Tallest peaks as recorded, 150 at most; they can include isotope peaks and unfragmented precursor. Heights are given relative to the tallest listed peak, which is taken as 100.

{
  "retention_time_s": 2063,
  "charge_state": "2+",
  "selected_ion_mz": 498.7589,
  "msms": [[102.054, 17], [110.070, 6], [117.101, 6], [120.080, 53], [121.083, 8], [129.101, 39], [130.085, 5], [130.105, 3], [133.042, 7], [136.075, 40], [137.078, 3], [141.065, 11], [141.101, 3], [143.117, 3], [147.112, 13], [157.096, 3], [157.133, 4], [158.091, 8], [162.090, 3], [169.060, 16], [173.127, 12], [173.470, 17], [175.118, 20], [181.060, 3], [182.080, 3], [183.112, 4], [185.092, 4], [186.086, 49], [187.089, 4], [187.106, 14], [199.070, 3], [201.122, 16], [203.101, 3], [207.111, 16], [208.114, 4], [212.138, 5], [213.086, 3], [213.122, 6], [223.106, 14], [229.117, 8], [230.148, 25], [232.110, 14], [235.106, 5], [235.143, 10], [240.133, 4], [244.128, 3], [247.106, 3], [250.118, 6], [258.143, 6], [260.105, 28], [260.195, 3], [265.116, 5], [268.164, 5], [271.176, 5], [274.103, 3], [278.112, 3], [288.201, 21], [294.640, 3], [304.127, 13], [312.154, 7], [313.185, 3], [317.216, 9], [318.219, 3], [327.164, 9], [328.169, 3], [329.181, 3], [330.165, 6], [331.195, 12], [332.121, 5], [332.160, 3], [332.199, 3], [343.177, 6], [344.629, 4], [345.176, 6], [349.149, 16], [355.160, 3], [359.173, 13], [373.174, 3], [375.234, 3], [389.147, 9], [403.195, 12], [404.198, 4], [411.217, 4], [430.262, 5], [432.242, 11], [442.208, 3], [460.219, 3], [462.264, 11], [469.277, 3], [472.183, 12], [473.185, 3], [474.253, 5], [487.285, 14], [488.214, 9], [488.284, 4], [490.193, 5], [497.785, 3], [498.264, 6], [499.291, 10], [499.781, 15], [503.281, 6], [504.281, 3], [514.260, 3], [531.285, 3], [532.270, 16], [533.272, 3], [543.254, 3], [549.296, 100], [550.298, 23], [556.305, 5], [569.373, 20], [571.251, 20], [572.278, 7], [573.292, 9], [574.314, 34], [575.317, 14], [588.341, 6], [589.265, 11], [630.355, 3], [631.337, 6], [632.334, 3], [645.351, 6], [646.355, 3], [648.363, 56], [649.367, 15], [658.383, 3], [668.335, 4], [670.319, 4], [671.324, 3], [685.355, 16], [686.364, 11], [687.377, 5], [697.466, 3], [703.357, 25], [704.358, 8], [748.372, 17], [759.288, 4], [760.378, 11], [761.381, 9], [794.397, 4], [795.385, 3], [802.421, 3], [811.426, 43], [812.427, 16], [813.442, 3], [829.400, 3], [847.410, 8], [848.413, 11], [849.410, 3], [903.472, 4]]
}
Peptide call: ANYVSSSLR
Certainty: 99%
Mods: none | Molecular formula: C42H69N13O15 | Calculated monoisotopic mass: 995.5036 Da | Explained intensity: 33% | Organism: Labeo rohita | Neutral mass: 995.503 Da
Peak annotations:
y5: 549.296
y6: 648.363
b2: 186.086
y7: 811.426
imm(Y): 136.075
y5 iso1: 550.298
y2: 288.201
y1: 175.118
y7 iso1: 812.427
b3: 349.149
y5-NH3: 532.270
b2-NH3: 169.060
y6 iso1: 649.367
y4: 462.264
a2: 158.091
y6-NH3: 631.337
b3-NH3: 332.121
y2-NH3: 271.176
y7-NH3: 794.397
b2 iso1: 187.089
y6-H2O: 630.355
y5-H2O: 531.285
imm(Y) iso1: 137.078
y5-NH3 iso1: 533.272
y3: 375.234

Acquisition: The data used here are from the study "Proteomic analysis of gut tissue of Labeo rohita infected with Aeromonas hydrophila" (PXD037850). The biological material was derived from Labeo rohita. Sample conditions: material: intestine tissue; treatment: vehicle (PBS injection); time: 48 hours post infection. The protein sample was treated with trypsin for digestion. Peptides were fragmented with HCD and the spectra were recorded on Orbitrap Fusion.